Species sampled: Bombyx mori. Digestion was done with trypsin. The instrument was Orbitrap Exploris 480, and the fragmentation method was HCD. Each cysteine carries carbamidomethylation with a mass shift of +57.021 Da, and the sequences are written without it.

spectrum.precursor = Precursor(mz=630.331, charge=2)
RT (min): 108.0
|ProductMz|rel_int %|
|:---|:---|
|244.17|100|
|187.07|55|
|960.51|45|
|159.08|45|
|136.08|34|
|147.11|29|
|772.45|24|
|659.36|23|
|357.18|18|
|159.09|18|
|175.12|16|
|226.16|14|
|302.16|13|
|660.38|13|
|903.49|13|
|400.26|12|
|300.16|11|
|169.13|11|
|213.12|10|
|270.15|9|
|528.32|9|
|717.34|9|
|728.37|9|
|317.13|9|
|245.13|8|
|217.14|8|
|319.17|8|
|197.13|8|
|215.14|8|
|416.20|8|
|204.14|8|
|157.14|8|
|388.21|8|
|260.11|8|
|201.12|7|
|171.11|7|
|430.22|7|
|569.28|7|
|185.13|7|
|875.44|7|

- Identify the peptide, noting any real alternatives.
  - DALGMLMQGVPK (prob. 99%)

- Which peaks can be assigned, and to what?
  147.11 (y1) | 244.17 (y2) | 400.26 (y4) | 528.32 (y5) | 659.36 (y6) | 772.45 (y7) | 903.49 (y8) | 960.51 (y9) | 187.07 (b2) | 300.16 (b3) | 357.18 (b4) | 226.16 (y2-H2O) | 159.08 (a2) | 157.14 (int AL-CO) | 169.13 (int VP-CO) | 171.11 (int LG) | 185.13 (int AL) | 197.13 (int VP) | 217.14 (int ML-CO) | 245.13 (int ML) | 260.11 (int MQ) | 302.16 (int LGM) | 317.13 (int MQG) | 416.20 (int MQGV) | 430.22 (int LMQG)

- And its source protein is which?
  Zinc transporter 2-like (A0A8R2AIB9), residues 320 to 331; the same sequence is also encoded elsewhere (other genes: 2).

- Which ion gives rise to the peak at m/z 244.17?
  At m/z 244.17 the ion is y2, which denotes the last 2 residues (PK), charge 1+.

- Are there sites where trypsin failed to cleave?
  None.